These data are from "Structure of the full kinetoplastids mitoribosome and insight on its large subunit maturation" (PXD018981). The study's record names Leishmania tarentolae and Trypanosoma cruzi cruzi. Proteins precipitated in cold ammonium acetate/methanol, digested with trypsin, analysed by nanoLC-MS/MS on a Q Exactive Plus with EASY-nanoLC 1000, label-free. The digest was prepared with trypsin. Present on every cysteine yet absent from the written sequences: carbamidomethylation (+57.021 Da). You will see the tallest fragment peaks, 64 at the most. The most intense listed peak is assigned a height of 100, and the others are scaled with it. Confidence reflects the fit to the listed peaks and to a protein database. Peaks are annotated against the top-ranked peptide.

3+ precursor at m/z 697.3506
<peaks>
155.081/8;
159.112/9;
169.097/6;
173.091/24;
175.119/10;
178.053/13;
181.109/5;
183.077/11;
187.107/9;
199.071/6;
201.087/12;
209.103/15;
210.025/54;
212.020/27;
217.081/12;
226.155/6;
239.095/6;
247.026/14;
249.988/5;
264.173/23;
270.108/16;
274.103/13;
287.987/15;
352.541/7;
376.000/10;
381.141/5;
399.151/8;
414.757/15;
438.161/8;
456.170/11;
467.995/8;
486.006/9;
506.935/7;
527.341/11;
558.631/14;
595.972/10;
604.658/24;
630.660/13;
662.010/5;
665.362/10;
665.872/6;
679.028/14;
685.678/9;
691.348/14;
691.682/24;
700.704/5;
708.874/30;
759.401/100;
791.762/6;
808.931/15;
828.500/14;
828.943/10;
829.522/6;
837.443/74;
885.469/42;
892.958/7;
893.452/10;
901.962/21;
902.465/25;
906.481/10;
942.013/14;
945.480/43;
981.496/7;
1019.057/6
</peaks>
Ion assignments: y1 (175.119), y7 (828.500), y7++ (414.757), y11++ (665.362), y12++ (708.874), y13++ (759.401), y14++ (808.931), y15++ (837.443), y16++ (901.962), y17++ (945.480), y17+++ (630.660), b2 (201.087), y16-H2O++ (892.958), y16-NH3++ (893.452), b2-H2O (183.077), b3-H2O (270.108), b4-H2O (399.151), b5-H2O (456.170), a2 (173.091), precursor-H2O+++ (691.348), internal-SE-H2O (199.071), internal-SE (217.081), internal-SEG (274.103), precursor-H2O+++ M+1 (691.682), y16++ M+1 (902.465)
Possible sequences:
- EASEGVTSEEKDAALLRER: high, 99%
Modifications: none
Calculated mass: 2089.0287 Da
Precursor mass error: +0.6 ppm
Matched intensity: 53%
Precursor neutral mass: 2089.030 Da